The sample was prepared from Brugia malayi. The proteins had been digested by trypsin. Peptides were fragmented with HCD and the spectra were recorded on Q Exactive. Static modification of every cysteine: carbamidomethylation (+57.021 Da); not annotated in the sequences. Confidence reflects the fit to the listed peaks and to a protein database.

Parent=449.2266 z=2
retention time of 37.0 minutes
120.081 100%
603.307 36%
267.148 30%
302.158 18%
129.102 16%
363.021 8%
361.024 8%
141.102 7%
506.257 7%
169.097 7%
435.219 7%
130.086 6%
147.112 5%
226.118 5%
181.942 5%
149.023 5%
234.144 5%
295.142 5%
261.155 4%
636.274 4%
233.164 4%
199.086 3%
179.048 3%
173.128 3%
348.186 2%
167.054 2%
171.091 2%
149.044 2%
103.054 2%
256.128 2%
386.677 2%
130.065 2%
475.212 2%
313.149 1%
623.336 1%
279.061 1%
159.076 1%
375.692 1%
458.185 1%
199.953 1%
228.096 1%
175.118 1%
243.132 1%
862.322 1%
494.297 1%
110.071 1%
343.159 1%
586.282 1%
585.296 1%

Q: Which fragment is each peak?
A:
y1 147.112
y2 261.155
y3 348.186
y4 435.219
y5 506.257
y6 603.307
y6++ 302.158
y7++ 375.692
b2 295.142
y1-H2O 129.102
y1-NH3 130.086
y6-H2O 585.296
y6-NH3 586.282
a2 267.148
internal PA-CO 141.102
internal AS 159.076
internal PA 169.097
internal PAS 256.128
internal PASS 343.159
imm F 120.081

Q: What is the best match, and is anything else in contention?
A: FFPASSNK
Estimated probability: 99%
Could also be: none close